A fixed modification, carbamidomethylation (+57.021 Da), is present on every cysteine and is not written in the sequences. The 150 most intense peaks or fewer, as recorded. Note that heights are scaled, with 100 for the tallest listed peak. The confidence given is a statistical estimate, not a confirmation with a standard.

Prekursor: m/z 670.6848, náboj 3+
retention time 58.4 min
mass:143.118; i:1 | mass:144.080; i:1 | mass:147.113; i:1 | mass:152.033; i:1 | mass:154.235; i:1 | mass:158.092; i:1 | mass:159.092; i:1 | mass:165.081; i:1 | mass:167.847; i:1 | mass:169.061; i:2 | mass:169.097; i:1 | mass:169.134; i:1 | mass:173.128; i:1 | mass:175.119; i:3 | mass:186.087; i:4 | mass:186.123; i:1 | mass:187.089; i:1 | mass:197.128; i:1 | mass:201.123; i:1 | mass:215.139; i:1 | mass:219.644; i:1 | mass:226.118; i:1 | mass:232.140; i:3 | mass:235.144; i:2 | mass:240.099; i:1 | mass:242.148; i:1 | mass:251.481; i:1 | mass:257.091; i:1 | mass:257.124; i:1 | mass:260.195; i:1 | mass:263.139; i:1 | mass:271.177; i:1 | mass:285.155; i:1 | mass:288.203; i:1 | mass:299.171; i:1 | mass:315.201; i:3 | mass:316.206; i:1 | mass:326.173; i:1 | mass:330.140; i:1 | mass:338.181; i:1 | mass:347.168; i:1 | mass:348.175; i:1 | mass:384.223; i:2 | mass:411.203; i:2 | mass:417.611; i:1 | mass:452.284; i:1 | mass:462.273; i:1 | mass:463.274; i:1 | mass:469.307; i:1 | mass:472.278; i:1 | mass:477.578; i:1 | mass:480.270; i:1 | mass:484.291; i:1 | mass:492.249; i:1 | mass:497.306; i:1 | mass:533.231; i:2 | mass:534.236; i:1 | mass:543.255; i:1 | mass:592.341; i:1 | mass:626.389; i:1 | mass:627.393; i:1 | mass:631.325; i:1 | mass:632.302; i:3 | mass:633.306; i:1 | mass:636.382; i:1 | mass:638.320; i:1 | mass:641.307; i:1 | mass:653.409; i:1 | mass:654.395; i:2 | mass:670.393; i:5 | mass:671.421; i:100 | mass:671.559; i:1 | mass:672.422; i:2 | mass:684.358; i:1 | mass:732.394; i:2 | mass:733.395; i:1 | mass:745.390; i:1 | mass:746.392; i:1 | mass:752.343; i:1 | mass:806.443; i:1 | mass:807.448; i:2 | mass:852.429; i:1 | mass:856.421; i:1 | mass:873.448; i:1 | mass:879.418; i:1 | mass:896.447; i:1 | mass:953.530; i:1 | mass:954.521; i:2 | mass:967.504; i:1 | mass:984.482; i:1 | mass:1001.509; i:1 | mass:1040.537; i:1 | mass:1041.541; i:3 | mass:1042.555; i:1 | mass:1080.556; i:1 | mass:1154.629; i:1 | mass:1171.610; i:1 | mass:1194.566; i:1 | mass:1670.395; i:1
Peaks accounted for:
ion	m/z
y1	175.119
y2	232.140
y3	347.168
y5	533.231
y6	632.302
y7	745.390
y8	873.448
y9	1001.509
y11	1171.610
b2	186.087
b6	641.307
b9	896.447
y3-NH3	330.140
y8-NH3	856.421
y9-NH3	984.482
y9-H2O++	492.249
b2-NH3	169.061
b9-NH3	879.418
a2	158.092
GIQ internal	299.171
QVVG internal	384.223
b2 M+1	187.089
y3 M+1	348.175
y5 M+1	534.236
y6 M+1	633.306
y7 M+1	746.392
Assignment: GQQAQQVVGIQQLVGEN(deam)GR [99%]
PTMs: deamidation on N17
Calculated monoisotopic mass: 2009.0290 Da
Matched intensity: 16%
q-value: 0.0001
Taxon: Drosophila melanogaster
Neutral mass: 2009.033 Da
Residues whose order the peaks leave open: G1-Q2, Q3-Q6, G15-E16

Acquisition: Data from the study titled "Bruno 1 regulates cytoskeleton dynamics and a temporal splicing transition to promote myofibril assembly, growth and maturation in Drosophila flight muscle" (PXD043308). Organism: Drosophila melanogaster. Dissected flight muscle (30 flies per sample) processed with iST kit (trypsin); peptides separated on 25 cm C18 nanoLC column, 100 min gradient; Q Exactive HF, data-dependent top-10 acquisition, label-free. Digestion enzyme: trypsin. The mass spectrometer used was Q Exactive HF, with HCD as the fragmentation method.